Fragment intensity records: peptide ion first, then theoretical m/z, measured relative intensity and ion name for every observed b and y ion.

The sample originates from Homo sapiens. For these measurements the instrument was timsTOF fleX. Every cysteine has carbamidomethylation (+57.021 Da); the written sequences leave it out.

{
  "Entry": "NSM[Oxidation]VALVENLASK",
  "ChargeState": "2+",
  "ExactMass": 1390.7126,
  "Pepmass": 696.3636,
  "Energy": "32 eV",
  "mz": [305.182,418.266,448.186,519.223,532.309,632.307,661.352,731.376,760.420,860.418,873.504,944.541,1043.609,1087.545,1245.614],
  "h": [25,50,48,74,43,35,58,78,100,24,59,27,62,70,49],
  "ann": ["y3","y4","b4","b5","y5","b6","y6","b7","y7","b8","y8","y9","y10","b10","b12"]
}

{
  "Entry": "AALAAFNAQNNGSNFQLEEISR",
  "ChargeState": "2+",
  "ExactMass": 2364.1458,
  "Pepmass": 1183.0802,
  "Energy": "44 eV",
  "mz": [375.235,633.320,659.351,730.388,858.447,972.490,1086.533,1135.574,1279.628],
  "h": [31,54,38,51,67,100,46,29,15],
  "ann": ["y3","y5","b7","b8","b9","b10","b11","y9","y11"]
}

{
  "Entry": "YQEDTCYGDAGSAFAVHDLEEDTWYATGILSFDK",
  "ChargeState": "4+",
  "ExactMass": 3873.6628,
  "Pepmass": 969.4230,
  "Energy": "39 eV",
  "mz": [262.140,292.129,409.208,421.172,440.742,476.261,496.240,536.199,557.793,609.324,637.246,650.832,701.356,722.408,779.430,797.277,823.391,880.477,887.912,936.878,951.515,960.340,994.392,1001.968,1017.362,1050.934,1070.497,1114.578,1115.455,1120.031,1132.389,1155.550,1179.976,1203.426,1229.084,1237.490,1260.447,1264.603,1288.014,1300.657,1308.119,1336.629,1347.479,1372.148,1381.053,1401.705,1418.516,1458.172,1462.585,1498.104,1516.732,1577.138,1633.680],
  "h": [5,12,24,14,9,8,16,9,8,9,8,22,10,9,1,13,1,97,5,9,100,8,13,4,6,10,6,14,12,8,5,5,3,5,6,16,1,1,10,9,1,4,2,1,9,3,8,2,7,5,1,8,2],
  "ann": ["y2","b2","y3","b3","y8(2+)","y9(2+)","y4","b4","y10(2+)","y5","b5","y11(2+)","y12(2+)","y6","y7","b6","y14(2+)","y8","y15(2+)","b17(2+)","y9","b7","b18(2+)","y17(2+)","b8","b19(2+)","y18(2+)","y10","b20(2+)","y19(2+)","b9","y20(2+)","b21(2+)","b10","y21(2+)","b22(2+)","b11","y22(2+)","b23(2+)","y11","y23(2+)","y24(2+)","b12","y25(2+)","b24(2+)","y12","b13","y27(2+)","b25(2+)","b26(2+)","y13","b28(2+)","b29(2+)"]
}

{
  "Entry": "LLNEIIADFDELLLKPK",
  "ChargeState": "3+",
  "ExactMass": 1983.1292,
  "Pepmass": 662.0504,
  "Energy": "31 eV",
  "mz": [227.175,341.218,470.261,485.345,583.345,598.429,609.342,644.861,696.429,701.403,711.513,757.945,767.466,822.466,870.993,879.488,882.493,919.519,936.030,955.582,1029.562,1273.631,1288.715,1401.799],
  "h": [63,19,53,32,48,53,61,55,65,72,72,96,74,58,35,100,45,53,37,9,10,43,76,41],
  "ann": ["b2","b3","b4","y4","b5","y5","y10(2+)","y11(2+)","b6","y12(2+)","y6","y13(2+)","b7","y14(2+)","b15(2+)","y15(2+)","b8","b16(2+)","y16(2+)","y8","b9","b11","y11","y12"]
}

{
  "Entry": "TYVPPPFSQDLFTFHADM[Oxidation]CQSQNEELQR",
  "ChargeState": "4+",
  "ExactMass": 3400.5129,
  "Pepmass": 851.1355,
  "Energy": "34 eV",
  "mz": [265.118,303.178,364.187,416.262,461.239,545.304,558.292,646.288,655.345,674.347,719.806,788.390,881.368,916.448,954.902,1003.480,1055.983,1078.960,1132.531,1135.502,1135.998,1193.015,1200.027,1493.637],
  "h": [53,46,62,68,54,100,28,50,53,66,98,85,59,21,29,42,38,42,47,39,63,42,41,54],
  "ann": ["b2","y2","b3","y3","b4","y4","b5","y10(2+)","b6","y5","y11(2+)","y6","y14(2+)","y7","y15(2+)","y8","b18(2+)","y17(2+)","b10","y18(2+)","b19(2+)","y19(2+)","b20(2+)","b25(2+)"]
}

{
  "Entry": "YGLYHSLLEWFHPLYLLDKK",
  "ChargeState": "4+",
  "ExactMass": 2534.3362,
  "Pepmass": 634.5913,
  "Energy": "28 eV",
  "mz": [275.208,503.319,538.774,634.298,721.330,730.408,773.878,794.930,851.472,908.014,947.499,951.530,960.478,989.603,1076.541,1409.689],
  "h": [42,25,100,40,6,42,16,77,28,31,35,14,7,14,21,16],
  "ann": ["y2","y4","b9(2+)","b5","b6","y11(2+)","b12(2+)","y12(2+)","y13(2+)","y14(2+)","b8","y15(2+)","b15(2+)","y8","b9","b11"]
}

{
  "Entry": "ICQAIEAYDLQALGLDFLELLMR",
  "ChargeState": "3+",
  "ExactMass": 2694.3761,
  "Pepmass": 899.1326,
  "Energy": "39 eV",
  "mz": [274.122,306.159,402.181,419.243,473.218,532.328,586.302,660.373,661.370,695.892,715.344,774.454,786.381,921.523,949.445,991.027,1036.550,1064.472,1149.634,1177.556,1206.655,1305.614,1319.739,1376.651,1390.776],
  "h": [73,70,41,100,88,25,83,24,54,87,79,48,39,58,83,57,53,53,47,41,48,25,37,31,17],
  "ann": ["b2","y2","b3","y3","b4","y4","b5","y11(2+)","y5","y12(2+)","b6","y6","b7","y7","b8","y17(2+)","y8","b9","y9","b10","y10","b11","y11","b12","y12"]
}